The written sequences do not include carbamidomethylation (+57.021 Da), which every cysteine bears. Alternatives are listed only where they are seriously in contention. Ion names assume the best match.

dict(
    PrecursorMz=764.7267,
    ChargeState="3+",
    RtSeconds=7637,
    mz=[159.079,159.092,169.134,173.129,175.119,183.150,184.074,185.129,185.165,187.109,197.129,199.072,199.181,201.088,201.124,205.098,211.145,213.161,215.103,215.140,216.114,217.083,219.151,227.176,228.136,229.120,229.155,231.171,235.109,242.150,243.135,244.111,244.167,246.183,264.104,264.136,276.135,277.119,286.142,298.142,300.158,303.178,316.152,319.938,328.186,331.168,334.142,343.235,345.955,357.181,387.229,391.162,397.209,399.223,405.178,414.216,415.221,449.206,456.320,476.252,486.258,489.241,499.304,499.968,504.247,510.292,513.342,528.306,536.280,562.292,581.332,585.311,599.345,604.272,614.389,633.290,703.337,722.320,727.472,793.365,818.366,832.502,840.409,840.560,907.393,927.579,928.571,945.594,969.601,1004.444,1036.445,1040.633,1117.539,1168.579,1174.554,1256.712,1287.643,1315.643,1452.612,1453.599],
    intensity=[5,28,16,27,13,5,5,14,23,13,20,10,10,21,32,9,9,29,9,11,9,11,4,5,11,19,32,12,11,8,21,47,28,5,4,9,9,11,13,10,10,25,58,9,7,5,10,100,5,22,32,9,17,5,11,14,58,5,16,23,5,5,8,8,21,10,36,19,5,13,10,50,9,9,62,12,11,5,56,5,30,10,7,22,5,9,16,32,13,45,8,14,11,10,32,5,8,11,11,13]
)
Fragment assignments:
- 246.18: y2 +VK
- 343.24: y3 +P
- 456.32: y4 +L
- 513.34: y5 +G
- 614.39: y6 +T
- 727.47: y7 +L
- 840.56: y8 +L
- 969.60: y9 +E
- 1040.63: y10 +A
- 1256.71: y12 +SE
- 201.12: b2 +LS
- 316.15: b3 +D
- 415.22: b4 +V
- 562.29: b5 +F
- 722.32: b6 +C
- 793.37: b7 +A
- 907.39: b8 +N
- 1036.45: b9 +E
- 1452.61: b13
- 229.16: y2-NH3
- 298.14: b3-H2O
- 397.21: b4-H2O
- 173.13: a2
- 387.23: a4
- 449.21: SDVF internal
Sequence: LSDVFCANESEAELLTGLPVK - 0.99
Molecular formula: C100H162N24O35S | Precursor mass error: +9.9 ppm | Explained intensity: 38% | Bond coverage: 17 of 20 | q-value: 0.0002 | Source protein: Ribokinase (NEMVEDRAFT_v1g199933, A7RP08) | Location: 184-204 | Organism: Nematostella vectensis

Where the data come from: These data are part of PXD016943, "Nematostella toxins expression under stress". The sample is from Nematostella vectensis. The sample: material: whole polyps (3 females pooled); strain: North Carolina population; treatment: control (20 °C, normal conditions). The peptides come from proteins digested with trypsin. Data were collected with HCD fragmentation on Q Exactive.